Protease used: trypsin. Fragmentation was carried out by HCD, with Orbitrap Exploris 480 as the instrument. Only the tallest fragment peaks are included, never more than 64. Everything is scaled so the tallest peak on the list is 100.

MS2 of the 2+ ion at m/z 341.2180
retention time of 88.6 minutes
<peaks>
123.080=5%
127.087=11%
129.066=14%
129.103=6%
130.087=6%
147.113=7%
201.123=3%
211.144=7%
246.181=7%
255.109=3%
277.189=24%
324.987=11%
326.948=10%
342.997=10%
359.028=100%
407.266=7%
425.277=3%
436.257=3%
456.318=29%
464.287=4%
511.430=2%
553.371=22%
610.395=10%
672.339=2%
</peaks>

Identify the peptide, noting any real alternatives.
AGPPLVK (prob. 0.99)

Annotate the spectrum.
y4 456.318
y5++ 277.189
y5 553.371
b2 129.066
y6 610.395
y2 246.181
internal PPLV 407.266
y1 147.113
y1-H2O 129.103
y1-NH3 130.087
b5 436.257